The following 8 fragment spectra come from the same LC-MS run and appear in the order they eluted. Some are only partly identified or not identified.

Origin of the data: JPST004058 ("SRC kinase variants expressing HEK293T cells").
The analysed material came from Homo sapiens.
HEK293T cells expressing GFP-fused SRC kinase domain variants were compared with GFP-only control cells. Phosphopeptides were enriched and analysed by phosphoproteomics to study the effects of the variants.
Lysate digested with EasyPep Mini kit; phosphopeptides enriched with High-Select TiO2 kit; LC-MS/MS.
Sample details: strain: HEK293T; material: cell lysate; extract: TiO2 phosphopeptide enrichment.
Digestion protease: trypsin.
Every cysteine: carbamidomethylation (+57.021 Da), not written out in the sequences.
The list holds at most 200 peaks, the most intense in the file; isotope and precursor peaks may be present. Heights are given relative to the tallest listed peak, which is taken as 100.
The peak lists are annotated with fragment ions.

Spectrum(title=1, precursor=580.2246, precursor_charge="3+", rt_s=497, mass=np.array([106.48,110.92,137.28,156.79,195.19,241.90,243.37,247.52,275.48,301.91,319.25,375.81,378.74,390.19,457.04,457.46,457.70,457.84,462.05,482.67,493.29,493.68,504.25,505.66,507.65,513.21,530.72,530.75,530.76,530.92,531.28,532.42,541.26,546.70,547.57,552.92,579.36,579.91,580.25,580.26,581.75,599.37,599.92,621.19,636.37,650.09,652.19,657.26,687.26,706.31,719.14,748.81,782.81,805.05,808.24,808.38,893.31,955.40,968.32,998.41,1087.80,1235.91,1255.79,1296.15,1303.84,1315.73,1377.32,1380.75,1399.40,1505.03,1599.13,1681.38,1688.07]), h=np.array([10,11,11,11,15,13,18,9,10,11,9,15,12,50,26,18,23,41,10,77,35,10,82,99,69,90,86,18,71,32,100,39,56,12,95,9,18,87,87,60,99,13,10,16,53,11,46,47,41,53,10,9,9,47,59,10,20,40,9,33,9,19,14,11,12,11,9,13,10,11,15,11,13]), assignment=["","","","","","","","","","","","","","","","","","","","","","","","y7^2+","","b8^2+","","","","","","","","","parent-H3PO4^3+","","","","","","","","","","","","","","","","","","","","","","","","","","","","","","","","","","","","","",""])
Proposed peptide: ERASREES[Phospho]WES[Phospho]GR, probability 25% / ERAS[Phospho]REESWES[Phospho]GR, probability 20% / ERAS[Phospho]REES[Phospho]WESGR, probability 15%
The doubt is over which residue is modified.

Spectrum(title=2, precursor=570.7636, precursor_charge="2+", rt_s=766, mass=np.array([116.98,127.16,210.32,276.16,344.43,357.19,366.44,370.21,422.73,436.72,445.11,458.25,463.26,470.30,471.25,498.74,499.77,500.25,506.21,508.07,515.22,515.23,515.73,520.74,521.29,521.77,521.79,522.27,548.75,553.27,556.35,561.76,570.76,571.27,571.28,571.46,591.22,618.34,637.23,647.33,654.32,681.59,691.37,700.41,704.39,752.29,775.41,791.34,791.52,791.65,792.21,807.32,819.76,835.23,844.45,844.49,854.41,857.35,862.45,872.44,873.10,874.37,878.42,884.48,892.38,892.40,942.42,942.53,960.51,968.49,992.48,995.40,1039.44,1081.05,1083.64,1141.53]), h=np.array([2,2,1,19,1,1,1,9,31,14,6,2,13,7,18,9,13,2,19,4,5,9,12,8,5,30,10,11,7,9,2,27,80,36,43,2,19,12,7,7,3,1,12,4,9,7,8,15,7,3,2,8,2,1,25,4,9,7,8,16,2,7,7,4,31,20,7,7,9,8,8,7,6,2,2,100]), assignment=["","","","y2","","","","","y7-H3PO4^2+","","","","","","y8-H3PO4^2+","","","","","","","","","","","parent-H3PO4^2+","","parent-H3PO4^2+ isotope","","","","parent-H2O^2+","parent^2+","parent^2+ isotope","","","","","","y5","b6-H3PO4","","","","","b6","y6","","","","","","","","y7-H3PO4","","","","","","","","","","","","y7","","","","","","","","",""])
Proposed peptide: TPS[Phospho]KEEIEK, probability 98%

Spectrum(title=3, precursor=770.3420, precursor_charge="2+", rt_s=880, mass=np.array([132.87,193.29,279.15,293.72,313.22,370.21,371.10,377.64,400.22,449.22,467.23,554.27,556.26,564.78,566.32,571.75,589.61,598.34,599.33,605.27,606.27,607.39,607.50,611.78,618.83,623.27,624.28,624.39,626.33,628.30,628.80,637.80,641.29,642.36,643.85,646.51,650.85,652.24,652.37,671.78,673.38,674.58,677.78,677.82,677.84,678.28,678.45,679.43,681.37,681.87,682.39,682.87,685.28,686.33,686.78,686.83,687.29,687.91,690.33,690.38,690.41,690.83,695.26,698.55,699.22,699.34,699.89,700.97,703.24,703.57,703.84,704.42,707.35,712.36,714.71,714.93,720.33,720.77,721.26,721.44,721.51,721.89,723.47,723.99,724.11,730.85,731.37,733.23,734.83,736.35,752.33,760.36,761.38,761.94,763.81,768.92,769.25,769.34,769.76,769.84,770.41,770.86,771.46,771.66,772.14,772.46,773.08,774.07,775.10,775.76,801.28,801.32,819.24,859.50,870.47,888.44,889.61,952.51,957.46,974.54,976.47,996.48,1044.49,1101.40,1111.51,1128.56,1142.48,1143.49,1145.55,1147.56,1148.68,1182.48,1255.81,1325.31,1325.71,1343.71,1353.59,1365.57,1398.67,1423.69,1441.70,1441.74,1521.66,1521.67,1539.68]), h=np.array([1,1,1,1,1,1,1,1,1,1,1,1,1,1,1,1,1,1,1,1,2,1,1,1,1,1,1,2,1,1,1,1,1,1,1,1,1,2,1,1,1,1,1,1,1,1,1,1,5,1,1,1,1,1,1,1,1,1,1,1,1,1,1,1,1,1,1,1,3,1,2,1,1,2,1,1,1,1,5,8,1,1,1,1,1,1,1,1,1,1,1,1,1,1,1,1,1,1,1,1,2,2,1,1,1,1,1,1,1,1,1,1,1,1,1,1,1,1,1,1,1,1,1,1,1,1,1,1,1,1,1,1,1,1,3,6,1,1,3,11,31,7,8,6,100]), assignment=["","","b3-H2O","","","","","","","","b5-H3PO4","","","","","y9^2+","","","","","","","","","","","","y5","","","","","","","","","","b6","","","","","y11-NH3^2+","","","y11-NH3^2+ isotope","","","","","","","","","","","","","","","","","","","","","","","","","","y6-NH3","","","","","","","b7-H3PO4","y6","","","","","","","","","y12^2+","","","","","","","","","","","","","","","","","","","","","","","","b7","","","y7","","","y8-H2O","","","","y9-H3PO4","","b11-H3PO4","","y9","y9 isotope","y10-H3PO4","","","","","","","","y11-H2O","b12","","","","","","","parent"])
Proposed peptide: APQTS[Phospho]SS[Phospho]PPPVRR, probability 50% / APQTSS[Phospho]S[Phospho]PPPVRR, probability 30% / APQT[Phospho]SSS[Phospho]PPPVRR, probability 10%
The doubt is over which residue is modified.

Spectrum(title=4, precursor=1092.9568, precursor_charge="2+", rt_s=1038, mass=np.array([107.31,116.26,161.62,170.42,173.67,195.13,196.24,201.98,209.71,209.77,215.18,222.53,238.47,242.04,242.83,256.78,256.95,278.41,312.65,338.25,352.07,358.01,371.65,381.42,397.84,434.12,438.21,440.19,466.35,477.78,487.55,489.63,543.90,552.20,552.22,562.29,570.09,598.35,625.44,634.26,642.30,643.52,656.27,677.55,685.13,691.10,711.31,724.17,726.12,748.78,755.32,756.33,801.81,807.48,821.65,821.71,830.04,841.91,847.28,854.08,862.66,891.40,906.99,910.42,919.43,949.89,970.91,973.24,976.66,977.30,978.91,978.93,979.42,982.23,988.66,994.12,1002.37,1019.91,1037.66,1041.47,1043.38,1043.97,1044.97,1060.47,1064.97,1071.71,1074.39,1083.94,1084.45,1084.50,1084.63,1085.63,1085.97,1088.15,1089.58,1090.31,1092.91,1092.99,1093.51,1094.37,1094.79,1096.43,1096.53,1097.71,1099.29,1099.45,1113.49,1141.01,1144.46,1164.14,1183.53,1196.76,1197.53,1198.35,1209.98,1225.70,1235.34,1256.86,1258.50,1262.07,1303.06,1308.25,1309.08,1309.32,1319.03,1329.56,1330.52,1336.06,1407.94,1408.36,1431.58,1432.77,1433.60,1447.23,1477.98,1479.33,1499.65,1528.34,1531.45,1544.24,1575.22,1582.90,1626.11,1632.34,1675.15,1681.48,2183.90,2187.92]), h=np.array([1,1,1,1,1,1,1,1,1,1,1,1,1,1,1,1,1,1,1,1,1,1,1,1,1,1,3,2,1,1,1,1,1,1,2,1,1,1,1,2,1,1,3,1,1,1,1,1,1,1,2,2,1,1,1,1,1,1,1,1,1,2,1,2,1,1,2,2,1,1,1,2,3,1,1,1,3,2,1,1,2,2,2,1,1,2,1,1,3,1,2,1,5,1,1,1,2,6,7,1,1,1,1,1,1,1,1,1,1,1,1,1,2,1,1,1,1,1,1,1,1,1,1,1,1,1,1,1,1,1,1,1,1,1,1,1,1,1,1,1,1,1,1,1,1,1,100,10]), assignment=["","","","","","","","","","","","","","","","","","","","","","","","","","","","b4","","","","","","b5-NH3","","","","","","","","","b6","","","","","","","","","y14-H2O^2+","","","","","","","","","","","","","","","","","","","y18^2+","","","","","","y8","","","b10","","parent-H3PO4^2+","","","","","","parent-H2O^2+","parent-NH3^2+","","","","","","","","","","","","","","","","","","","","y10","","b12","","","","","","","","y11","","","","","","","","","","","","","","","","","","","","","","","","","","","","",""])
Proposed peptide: NNPNESVTANAATNS[Phospho]PSCTR, probability 60% / NNPNESVTANAATNSPS[Phospho]CTR, probability 15% / NNPNESVTANAATNSPSCT[Phospho]R, probability 5% / NNPNESVTANAAT[Phospho]NSPSCTR, probability 5%
The doubt is over which residue is modified.

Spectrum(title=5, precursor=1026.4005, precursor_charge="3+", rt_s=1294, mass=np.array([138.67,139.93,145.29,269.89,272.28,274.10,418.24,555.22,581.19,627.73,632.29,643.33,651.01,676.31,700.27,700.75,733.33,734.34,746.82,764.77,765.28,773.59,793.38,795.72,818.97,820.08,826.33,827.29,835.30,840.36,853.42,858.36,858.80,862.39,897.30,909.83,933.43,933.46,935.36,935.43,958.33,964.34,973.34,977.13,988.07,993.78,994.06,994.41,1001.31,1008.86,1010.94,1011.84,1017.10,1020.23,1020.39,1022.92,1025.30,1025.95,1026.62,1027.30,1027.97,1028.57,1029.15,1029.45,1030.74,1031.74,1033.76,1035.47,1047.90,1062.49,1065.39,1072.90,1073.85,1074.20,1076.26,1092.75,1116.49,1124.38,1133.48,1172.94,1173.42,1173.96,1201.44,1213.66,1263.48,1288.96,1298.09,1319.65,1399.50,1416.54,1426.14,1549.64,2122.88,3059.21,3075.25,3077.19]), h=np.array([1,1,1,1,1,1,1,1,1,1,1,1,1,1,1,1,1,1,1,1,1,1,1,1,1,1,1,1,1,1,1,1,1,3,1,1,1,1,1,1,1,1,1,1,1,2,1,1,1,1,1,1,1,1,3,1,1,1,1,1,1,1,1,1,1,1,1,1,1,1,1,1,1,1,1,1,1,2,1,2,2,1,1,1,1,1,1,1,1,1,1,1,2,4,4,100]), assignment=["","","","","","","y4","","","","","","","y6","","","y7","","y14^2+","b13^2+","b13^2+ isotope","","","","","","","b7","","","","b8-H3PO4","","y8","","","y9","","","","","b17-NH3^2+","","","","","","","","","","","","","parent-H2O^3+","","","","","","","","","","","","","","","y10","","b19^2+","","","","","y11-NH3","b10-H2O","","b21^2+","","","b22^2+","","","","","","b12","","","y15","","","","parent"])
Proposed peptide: EGSS[Phospho]EKEEGEQEEGETEAEAEGEEAEAK, probability 30% / EGS[Phospho]SEKEEGEQEEGETEAEAEGEEAEAK, probability 30%
The doubt is over which residue is modified.

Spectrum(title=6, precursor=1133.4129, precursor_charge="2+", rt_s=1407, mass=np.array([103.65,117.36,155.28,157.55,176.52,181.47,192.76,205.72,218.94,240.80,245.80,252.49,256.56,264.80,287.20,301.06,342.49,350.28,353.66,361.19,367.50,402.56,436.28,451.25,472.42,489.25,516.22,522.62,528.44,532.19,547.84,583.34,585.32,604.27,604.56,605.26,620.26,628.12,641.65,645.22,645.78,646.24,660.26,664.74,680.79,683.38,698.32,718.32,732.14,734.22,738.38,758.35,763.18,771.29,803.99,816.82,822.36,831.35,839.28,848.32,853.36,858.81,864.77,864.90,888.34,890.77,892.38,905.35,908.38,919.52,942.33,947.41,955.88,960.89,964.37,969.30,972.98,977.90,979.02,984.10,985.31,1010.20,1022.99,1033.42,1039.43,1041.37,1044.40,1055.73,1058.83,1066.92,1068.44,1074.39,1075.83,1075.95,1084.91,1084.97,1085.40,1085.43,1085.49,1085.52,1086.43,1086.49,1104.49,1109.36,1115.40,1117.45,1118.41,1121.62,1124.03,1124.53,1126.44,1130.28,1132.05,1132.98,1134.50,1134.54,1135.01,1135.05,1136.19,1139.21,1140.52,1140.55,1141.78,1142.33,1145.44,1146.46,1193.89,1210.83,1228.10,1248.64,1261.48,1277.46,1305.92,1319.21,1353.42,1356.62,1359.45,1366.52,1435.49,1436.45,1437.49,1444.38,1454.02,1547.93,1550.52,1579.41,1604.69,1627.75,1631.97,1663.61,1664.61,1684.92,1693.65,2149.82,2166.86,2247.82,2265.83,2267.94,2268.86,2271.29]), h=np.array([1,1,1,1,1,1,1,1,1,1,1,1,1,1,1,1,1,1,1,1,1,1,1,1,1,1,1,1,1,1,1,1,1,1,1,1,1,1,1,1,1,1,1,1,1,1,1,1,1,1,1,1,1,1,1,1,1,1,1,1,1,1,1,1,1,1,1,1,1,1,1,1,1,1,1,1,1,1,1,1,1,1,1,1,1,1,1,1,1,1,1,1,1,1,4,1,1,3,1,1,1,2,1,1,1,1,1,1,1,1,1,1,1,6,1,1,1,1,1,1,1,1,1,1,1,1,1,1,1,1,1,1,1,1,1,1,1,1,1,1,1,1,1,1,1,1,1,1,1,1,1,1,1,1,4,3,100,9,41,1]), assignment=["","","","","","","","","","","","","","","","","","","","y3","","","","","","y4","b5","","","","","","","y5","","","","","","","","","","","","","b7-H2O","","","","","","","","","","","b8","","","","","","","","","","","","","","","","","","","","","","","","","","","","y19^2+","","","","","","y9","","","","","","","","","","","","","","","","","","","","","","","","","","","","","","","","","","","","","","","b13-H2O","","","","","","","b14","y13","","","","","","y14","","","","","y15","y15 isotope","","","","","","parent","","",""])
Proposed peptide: SPMAESLDGGCSSSS[Phospho]EDQGER, probability 15% / SPMAESLDGGCSSS[Phospho]SEDQGER, probability 15% / SPMAESLDGGCSS[Phospho]SSEDQGER, probability 15% / SPMAESLDGGCS[Phospho]SSSEDQGER, probability 15%
The doubt is over which residue is modified.

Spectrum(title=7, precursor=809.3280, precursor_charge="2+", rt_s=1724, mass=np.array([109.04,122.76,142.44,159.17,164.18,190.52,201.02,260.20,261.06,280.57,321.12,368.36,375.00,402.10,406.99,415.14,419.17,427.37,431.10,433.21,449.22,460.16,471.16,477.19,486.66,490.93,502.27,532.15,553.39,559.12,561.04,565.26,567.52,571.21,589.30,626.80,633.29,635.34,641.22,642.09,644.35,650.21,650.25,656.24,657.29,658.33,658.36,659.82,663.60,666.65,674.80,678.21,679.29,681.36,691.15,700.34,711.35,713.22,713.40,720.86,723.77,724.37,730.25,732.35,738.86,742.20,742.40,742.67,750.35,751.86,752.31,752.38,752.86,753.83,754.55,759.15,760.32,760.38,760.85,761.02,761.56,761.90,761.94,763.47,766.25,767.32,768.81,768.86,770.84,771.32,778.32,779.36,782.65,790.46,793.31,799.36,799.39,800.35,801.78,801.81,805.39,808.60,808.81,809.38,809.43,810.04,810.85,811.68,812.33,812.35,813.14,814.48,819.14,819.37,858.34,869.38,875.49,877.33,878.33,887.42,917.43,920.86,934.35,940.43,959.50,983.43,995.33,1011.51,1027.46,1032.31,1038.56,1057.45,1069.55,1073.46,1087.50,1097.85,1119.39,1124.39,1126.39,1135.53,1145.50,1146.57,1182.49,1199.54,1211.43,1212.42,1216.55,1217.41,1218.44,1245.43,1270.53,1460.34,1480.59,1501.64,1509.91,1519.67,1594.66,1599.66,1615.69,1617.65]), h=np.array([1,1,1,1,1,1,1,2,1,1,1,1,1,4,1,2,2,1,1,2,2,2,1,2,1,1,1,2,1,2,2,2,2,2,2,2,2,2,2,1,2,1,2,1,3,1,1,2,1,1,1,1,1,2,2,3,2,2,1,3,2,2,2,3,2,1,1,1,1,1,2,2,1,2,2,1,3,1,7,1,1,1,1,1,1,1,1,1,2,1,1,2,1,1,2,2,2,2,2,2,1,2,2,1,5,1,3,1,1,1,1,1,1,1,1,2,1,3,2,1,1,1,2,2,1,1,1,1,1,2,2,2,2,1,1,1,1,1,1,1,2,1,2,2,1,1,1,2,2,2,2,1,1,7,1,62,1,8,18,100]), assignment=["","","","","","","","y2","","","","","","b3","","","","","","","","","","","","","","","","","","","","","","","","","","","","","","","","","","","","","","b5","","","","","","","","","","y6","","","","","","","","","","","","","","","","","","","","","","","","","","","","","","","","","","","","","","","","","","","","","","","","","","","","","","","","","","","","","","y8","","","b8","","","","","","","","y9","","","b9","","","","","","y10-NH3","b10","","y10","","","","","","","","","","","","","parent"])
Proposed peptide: SAY[Phospho]EFSETESM[Oxidation]LK, probability 45% / S[Phospho]AYEFSETESM[Oxidation]LK, probability 45%
The doubt is over which residue is modified.

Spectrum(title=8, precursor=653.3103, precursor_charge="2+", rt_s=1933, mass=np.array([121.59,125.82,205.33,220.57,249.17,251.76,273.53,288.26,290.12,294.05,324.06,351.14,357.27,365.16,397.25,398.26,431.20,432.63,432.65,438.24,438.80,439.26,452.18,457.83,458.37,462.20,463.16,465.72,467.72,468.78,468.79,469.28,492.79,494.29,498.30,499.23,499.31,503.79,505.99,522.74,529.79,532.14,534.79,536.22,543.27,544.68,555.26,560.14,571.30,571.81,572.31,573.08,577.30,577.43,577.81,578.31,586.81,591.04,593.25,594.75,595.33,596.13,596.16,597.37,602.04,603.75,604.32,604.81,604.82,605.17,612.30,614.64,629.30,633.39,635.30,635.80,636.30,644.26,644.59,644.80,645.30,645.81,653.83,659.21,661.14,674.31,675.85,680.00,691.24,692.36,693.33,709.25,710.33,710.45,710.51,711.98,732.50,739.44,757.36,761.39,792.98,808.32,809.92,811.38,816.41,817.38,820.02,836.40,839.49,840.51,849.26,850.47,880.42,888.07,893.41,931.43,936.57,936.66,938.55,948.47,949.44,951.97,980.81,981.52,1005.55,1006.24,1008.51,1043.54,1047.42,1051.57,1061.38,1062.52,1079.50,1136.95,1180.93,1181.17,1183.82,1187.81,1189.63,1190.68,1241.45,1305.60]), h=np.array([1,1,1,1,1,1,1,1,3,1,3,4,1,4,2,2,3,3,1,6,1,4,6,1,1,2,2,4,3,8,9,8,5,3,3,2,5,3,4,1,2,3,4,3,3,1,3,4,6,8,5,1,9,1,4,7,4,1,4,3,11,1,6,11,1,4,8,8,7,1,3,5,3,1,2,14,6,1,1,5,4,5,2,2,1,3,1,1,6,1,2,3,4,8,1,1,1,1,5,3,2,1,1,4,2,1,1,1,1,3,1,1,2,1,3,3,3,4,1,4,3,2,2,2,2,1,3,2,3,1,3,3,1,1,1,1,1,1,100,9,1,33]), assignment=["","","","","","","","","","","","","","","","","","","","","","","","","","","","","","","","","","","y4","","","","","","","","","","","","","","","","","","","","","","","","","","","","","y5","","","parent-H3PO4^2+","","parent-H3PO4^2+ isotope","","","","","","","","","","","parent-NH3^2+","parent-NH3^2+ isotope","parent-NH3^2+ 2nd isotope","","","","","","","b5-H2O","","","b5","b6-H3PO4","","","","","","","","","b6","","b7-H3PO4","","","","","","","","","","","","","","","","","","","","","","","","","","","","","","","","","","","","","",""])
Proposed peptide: S[Phospho]QRPCVTHIK, probability 90%